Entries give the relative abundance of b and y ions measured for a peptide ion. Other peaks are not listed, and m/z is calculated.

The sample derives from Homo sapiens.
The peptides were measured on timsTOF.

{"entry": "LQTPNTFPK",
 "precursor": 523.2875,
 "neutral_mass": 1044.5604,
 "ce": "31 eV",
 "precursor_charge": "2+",
 "msms": [[244.166,76.9,"y2"],[492.282,33.1,"y4"],[554.293,100.0,"b5"],[606.325,70.3,"y5"],[703.377,66.1,"y6"],[804.425,28.1,"y7"]]}

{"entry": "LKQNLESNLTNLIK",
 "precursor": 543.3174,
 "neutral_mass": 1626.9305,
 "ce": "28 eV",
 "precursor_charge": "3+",
 "msms": [[260.197,61.4,"y2"],[487.324,38.6,"y4"],[588.372,94.7,"y5"],[597.372,41.2,"b5"],[701.456,53.5,"y6"],[726.414,83.3,"b6"],[757.930,100.0,"y13^2"],[813.446,24.6,"b7"],[815.499,43.8,"y7"],[902.531,33.3,"y8"],[1031.573,61.4,"y9"],[1144.657,41.2,"y10"]]}

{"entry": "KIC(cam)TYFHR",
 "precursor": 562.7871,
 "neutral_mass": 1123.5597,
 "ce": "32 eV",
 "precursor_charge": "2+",
 "msms": [[402.217,25.1,"b3"],[459.246,42.4,"y3"],[622.310,53.4,"y4"],[723.357,29.8,"y5"],[883.388,100.0,"y6"],[996.472,11.5,"y7"]]}

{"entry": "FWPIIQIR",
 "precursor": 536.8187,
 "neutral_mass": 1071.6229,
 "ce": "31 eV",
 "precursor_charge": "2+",
 "msms": [[334.155,67.1,"b2"],[416.262,36.0,"y3"],[529.346,75.6,"y4"],[642.430,46.9,"y5"],[739.482,100.0,"y6"]]}

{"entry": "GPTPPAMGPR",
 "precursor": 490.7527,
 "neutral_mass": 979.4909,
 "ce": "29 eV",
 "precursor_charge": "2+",
 "msms": [[272.172,22.9,"y2"],[353.182,17.6,"b4"],[460.234,22.9,"y4"],[531.271,22.4,"y5"],[628.324,64.6,"y6"],[652.312,2.8,"b7"],[725.376,100.0,"y7"],[806.387,18.4,"b9"],[826.424,13.6,"y8"],[923.477,14.2,"y9"]]}

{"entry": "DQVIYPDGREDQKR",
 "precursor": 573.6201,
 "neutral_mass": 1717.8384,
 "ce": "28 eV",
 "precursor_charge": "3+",
 "msms": [[244.093,47.5,"b2"],[343.161,72.3,"b3"],[456.245,31.6,"b4"],[550.776,66.7,"y9^2"],[632.307,50.8,"y10^2"],[688.849,100.0,"y11^2"],[738.384,68.9,"y12^2"]]}

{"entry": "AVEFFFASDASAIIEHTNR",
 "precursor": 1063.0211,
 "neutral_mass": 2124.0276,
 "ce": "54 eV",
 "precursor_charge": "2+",
 "msms": [[300.155,100.0,"b3"],[390.210,16.1,"y3"],[447.224,19.7,"b4"],[527.268,24.8,"y4"],[594.292,33.1,"b5"],[656.311,9.6,"y5"],[741.361,8.4,"b6"],[769.395,7.8,"y6"],[812.398,12.2,"b7"],[882.479,14.9,"y7"],[953.516,30.2,"y8"],[1111.585,14.0,"y10"],[1172.526,16.4,"b11"],[1313.644,15.2,"y12"],[1384.682,9.9,"y13"]]}

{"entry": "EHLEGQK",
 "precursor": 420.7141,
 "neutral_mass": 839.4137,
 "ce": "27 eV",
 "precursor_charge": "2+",
 "msms": [[267.109,97.6,"b2"],[332.193,77.1,"y3"],[380.193,52.4,"b3"],[461.235,55.8,"y4"],[509.235,23.8,"b4"],[566.257,100.0,"b5"],[574.320,80.3,"y5"],[694.315,36.9,"b6"],[711.378,49.2,"y6"]]}

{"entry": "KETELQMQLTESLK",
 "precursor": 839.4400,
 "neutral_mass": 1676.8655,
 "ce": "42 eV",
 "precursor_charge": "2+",
 "msms": [[258.145,77.8,"b2"],[347.229,65.6,"y3"],[476.271,23.3,"y4"],[488.235,23.3,"b4"],[577.319,70.0,"y5"],[690.403,71.1,"y6"],[729.378,100.0,"b6"],[818.462,70.0,"y7"],[949.502,45.6,"y8"],[988.477,35.5,"b8"],[1077.561,60.0,"y9"]]}

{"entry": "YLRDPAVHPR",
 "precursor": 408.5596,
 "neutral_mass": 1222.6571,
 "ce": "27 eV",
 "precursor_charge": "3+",
 "msms": [[272.172,68.2,"y2"],[274.645,68.8,"b4^2"],[408.224,39.2,"b7^2"],[409.231,86.4,"y3"],[433.256,94.9,"b3"],[474.262,38.1,"y8^2"],[508.299,46.0,"y4"],[530.804,49.4,"y9^2"],[548.283,84.7,"b4"],[579.336,50.0,"y5"],[645.336,30.1,"b5"],[676.389,47.2,"y6"],[716.373,100.0,"b6"],[791.416,30.1,"y7"],[815.441,56.2,"b7"]]}

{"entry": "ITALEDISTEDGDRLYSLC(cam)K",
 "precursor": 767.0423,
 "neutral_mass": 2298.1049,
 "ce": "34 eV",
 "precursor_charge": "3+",
 "msms": [[286.176,48.7,"b3"],[307.143,30.0,"y2"],[399.260,42.8,"b4"],[420.228,36.9,"y3"],[507.260,100.0,"y4"],[528.303,35.8,"b5"],[556.282,37.4,"y9^2"],[613.795,47.6,"y10^2"],[643.330,37.4,"b6"],[670.323,32.6,"y5"],[728.840,37.4,"y12^2"],[756.414,21.9,"b7"],[772.357,52.9,"y13^2"],[828.898,75.9,"y14^2"],[886.412,49.7,"y15^2"],[939.508,10.7,"y7"],[950.933,99.5,"y16^2"],[996.992,42.2,"b18^2"],[1007.475,27.8,"y17^2"],[1042.994,72.2,"y18^2"],[1093.518,59.4,"y19^2"],[1355.626,25.1,"y11"],[1456.674,19.3,"y12"]]}

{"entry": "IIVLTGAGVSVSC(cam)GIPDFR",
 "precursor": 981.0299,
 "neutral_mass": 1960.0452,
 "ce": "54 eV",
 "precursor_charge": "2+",
 "msms": [[322.187,59.9,"y2"],[326.244,100.0,"b3"],[534.267,33.7,"y4"],[704.373,27.2,"y6"],[824.524,25.2,"b9"],[864.403,34.6,"y7"],[951.435,28.7,"y8"],[1137.536,32.2,"y10"],[1236.604,36.6,"y11"],[1421.684,23.8,"y14"],[1522.732,31.2,"y15"]]}

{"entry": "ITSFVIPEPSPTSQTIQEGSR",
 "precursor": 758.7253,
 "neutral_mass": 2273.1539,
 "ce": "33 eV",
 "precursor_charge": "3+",
 "msms": [[448.215,31.4,"y4"],[449.239,53.1,"b4"],[548.308,48.6,"b5"],[576.274,33.7,"y5"],[602.302,52.0,"y11^2"],[645.818,33.7,"y12^2"],[661.392,97.1,"b6"],[689.358,33.2,"y6"],[694.344,65.7,"y13^2"],[790.405,35.4,"y7"],[807.392,100.0,"y15^2"],[863.934,53.1,"y16^2"],[887.487,42.8,"b8"],[913.468,41.7,"y17^2"],[918.464,42.3,"y8"],[984.540,41.1,"b9"],[1005.496,28.0,"y9"],[1030.518,36.6,"y19^2"],[1071.572,17.7,"b10"],[1106.544,32.6,"y10"],[1203.596,58.3,"y11"]]}